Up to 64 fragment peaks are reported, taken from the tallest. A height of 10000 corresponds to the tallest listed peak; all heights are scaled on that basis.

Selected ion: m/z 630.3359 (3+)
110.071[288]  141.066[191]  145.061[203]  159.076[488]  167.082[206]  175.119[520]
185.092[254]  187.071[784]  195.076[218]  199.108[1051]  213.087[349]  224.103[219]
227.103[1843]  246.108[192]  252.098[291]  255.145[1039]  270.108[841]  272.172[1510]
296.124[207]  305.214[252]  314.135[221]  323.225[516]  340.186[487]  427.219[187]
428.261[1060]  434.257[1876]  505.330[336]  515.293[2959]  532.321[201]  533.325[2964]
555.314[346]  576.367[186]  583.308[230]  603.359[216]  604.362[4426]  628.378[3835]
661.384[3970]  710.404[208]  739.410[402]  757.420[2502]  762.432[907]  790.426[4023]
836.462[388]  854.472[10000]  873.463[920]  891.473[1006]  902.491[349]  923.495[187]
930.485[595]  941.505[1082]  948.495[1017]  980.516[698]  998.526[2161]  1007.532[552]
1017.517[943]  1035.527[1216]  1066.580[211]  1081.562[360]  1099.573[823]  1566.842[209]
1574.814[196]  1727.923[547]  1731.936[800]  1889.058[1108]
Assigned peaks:
854.47 → y8
604.36 → b3
790.43 → b5
661.38 → b4
628.38 → y6
533.33 → b2
515.29 → y5
757.42 → y7
998.53 → y10
434.26 → b1
227.10 → internal PE
272.17 → y2
1035.53 → b8
941.51 → y9
428.26 → y4
199.11 → internal PE-CO
255.15 → y2-NH3
948.50 → b7
891.47 → b6
1017.52 → b8-H2O
873.46 → b6-H2O
762.43 → a5
1099.57 → y11
187.07 → internal GE
980.52 → y10-H2O
930.49 → b7-H2O
1007.53 → a8
175.12 → y1
159.08 → internal TG
340.19 → internal PEL
739.41 → y7-H2O
836.46 → y8-H2O
1081.56 → y11-H2O
505.33 → a2
185.09 → internal SP
305.21 → whole tag
583.31 → internal PELSGV
314.14 → internal SPE
296.12 → internal SPE-H2O
167.08 → internal SP-H2O
145.06 → internal GS
246.11 → internal TGS
141.07 → internal TG-H2O
427.22 → internal SPEL
923.50 → y9-H2O
576.37 → a3
Interpretation: [+304.2071]-EVAGETGSPELSGVPR, 99%
Mods: a TMTpro tag on the N-terminus
Chemical formula: C74[13C]7H134N20[15N]2O29
Share of listed intensity explained: 90%
Cleavages seen: 14 of 15
Order not shown by the fragments: G13-V14

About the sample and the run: Sample organism: Rattus norvegicus. The sample: material: hippocampus; time: aged (70 weeks old at start); tmt mix: ethanol gavage and water gavage rats; fraction: 9. The digesting enzyme was trypsin. These spectra were measured on Q Exactive HF.